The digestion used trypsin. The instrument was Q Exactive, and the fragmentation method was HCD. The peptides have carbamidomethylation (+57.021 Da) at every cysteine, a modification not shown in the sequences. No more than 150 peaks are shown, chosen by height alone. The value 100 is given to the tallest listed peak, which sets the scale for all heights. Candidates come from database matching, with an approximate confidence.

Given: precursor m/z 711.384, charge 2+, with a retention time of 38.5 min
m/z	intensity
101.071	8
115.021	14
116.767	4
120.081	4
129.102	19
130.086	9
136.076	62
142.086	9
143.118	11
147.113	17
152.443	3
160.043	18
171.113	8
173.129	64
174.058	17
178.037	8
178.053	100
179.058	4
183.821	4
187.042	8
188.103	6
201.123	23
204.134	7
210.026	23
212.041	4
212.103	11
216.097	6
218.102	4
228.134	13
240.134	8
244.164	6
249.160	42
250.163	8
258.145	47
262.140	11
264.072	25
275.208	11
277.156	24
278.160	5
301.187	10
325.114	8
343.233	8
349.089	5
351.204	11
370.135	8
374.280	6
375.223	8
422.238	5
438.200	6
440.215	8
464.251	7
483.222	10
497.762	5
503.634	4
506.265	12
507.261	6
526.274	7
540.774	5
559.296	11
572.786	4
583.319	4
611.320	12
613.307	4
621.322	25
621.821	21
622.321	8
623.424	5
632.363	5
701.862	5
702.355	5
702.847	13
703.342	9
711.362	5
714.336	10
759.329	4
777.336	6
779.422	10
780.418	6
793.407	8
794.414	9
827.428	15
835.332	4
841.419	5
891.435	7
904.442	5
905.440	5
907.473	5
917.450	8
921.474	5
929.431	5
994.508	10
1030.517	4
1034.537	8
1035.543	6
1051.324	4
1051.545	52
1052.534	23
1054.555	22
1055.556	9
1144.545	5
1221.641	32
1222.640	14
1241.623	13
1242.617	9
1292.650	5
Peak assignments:
147.113	y1 +K
275.208	y2 +K
374.280	y3 +V
632.363	y5 +EE
779.422	y6 +F
907.473	y7 +Q
994.508	y8 +S
497.762	y8++
1051.545	y9 +G
526.274	y9++
1221.641	y11 +GL
611.320	y11++
201.123	b2 +SL
258.145	b3 +G
129.102	y1-H2O
130.086	y1-NH3
240.134	b3-H2O
173.129	a2
228.134	int. GLG
101.071	imm Q
120.081	imm F
1222.640	y11 13C
Leading candidate: SLGLGSQFEEVKK - 0.99
Modifications: none
Formula: C63H104N16O21
Peptide ends: one end was not made by the enzyme